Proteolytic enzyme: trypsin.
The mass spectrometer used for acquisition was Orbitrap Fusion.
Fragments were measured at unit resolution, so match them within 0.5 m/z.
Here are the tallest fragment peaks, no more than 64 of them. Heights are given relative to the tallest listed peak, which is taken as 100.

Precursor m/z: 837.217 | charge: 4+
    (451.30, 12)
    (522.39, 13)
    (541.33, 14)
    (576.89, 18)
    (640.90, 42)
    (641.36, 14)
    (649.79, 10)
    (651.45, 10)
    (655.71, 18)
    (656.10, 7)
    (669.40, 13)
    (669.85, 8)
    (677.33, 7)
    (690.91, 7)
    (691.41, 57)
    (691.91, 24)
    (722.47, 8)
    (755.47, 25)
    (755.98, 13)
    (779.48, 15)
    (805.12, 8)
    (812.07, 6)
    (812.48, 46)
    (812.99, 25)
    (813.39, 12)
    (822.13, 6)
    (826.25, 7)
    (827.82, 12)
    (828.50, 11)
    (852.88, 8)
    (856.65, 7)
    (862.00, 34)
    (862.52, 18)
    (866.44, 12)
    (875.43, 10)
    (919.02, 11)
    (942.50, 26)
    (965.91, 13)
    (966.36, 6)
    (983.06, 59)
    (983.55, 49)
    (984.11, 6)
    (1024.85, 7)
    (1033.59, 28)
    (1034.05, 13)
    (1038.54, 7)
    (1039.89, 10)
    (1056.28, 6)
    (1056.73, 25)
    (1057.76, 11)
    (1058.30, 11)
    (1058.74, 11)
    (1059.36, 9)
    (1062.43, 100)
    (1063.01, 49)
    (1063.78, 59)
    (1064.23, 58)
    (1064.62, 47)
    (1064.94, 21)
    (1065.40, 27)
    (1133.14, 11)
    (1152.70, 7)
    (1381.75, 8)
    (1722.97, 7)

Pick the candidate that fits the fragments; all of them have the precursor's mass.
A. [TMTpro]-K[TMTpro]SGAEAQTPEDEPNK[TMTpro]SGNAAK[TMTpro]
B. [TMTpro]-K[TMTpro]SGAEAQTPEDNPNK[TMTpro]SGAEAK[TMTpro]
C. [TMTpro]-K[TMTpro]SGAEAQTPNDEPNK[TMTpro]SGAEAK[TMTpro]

B
Matched b and y ions per candidate: 19 for A, 30 for B and 27 for C.

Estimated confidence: 0.99
Peak identities: 451.30 is y1, 522.39 is y2, 651.45 is y3, 722.47 is y4, 779.48 is y5, 866.44 is y6, 755.47 is y9²⁺, 812.48 is y10²⁺, 983.06 is y13²⁺, 655.71 is y13³⁺, 1033.59 is y14²⁺, 1133.14 is y16²⁺, 541.33 is b5²⁺, 1152.70 is b6, 576.89 is b6²⁺, 640.90 is b7²⁺, 1381.75 is b8, 691.41 is b8²⁺, 1722.97 is b11, 862.00 is b11²⁺, 919.02 is b12²⁺, 827.82 is b15³⁺, 856.65 is b16³⁺, 942.50 is b19³⁺, 965.91 is b20³⁺, 1063.78 is b5-H2O, 852.88 is b11-H2O²⁺, 649.79 is y7²⁺ or y13-H2O³⁺